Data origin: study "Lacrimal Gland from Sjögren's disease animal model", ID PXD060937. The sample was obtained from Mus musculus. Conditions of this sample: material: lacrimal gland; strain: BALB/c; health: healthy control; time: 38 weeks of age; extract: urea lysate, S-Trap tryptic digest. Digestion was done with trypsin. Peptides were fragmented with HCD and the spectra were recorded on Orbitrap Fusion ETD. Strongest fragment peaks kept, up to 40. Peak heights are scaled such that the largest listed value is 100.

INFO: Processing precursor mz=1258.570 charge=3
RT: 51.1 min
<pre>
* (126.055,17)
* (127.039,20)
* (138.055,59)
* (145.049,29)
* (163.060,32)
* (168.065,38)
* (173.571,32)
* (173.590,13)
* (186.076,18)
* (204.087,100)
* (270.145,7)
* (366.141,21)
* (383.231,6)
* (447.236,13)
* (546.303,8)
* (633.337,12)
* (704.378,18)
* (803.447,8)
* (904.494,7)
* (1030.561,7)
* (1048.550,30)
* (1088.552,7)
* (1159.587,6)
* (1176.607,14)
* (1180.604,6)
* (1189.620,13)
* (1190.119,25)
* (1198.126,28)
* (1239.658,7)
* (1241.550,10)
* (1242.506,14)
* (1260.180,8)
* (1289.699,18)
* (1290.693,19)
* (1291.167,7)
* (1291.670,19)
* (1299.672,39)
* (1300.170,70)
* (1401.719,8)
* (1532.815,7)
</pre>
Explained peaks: {"y3": 447.236, "y4": 546.303, "y5": 633.337, "y6": 704.378, "y7": 803.447, "y8": 904.494, "y10": 1048.550, "y11": 1176.607, "y12": 1289.699, "y15": 1532.815, "y11-NH3": 1159.587, "b3-H2O": 270.145, "b4-H2O": 383.231, "b11-H2O": 1088.552, "ox HexNAc fragment": 138.055, "ox HexNAc-2H2O": 168.065, "ox HexNAc-H2O": 186.076, "ox HexNAc": 204.087, "ox HexHexNAc": 366.141, "Y0++": 1198.126, "Y1++": 1299.672, "y12 isotope": 1290.693, "Y1++ isotope": 1300.170}
Assignment: VSTLYANN[Glycan:HexNAc2Hex6]GSVLQGSTVASVYHK (confidence 90%)
PTMs: an N-glycan of composition HexNAc2Hex6 on N8
Theoretical neutral mass: 3772.6936 Da
Cleavages seen: 10 of 22
Precursor neutral mass: 3772.688 Da